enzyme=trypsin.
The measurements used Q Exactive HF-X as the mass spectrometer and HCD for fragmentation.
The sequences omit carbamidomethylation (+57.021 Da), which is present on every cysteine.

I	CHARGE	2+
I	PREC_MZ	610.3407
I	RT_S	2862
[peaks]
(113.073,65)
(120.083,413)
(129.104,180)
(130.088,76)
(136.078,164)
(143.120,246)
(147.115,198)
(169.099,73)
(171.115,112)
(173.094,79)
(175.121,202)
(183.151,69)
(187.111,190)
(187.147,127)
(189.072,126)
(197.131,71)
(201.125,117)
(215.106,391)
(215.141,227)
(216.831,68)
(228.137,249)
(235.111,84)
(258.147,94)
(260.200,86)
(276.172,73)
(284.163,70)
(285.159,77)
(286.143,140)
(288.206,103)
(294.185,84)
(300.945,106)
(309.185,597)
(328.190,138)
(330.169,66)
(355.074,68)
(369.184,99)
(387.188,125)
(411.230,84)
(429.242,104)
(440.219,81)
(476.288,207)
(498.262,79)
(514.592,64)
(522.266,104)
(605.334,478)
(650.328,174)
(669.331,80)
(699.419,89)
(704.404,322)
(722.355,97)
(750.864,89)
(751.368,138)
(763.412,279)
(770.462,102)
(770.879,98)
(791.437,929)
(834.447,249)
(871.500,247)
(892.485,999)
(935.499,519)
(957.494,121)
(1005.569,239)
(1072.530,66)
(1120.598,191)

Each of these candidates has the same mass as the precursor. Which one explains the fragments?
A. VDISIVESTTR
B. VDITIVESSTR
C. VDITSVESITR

Selected: C, VDITSVESITR.

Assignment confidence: 99%
Peak identities:
175.121 y1
187.111 a2
215.106 b2
276.172 y2
328.190 b3
330.169 int DIT
411.230 b4-H2O
429.242 b4
476.288 y4
498.262 b5-H2O
605.334 y5
704.404 y6
791.437 y7
892.485 y8
1005.569 y9
1120.598 y10
Likely interfering peptide: DGITALQM(ox)DIK [z=2] - y1 147.115, y2 260.200, b3 286.143, y4 522.266, y5 650.328, y6 763.412, y7 834.447, y8 935.499